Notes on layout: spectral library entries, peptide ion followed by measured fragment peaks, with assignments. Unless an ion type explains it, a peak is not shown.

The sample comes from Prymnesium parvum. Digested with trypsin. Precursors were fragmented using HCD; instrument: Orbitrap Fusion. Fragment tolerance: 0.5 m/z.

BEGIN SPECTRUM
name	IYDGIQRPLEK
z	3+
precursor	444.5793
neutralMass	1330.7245
# m/z;intensità;assegnazione
129.24;17;y1-18
136.15;100;Y immonium
147.16;26;y1
249.21;26;a2
258.21;18;y2-18
276.25;13;y2
385.79;3;y6^2
389.30;5;y3
421.25;5;a4
442.32;3;y7^2
470.80;24;y8^2
486.34;9;y4
528.32;19;y9^2
609.88;15;y10^2
624.39;7;y5-18
642.40;16;y5
752.49;12;y6-18
770.49;35;y6
883.55;4;y7
940.64;24;y8
943.52;4;b8
1055.58;17;y9
END SPECTRUM
Posterior probability: 99%

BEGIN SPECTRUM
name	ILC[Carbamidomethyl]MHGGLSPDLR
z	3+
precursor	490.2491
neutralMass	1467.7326
# m/z;intensità;assegnazione
175.16;54;y1
199.14;45;a2
227.08;16;b2
288.22;100;y2
387.15;11;b3
757.40;18;y7
814.47;48;y8
951.49;16;y9
END SPECTRUM
Posterior probability: 99%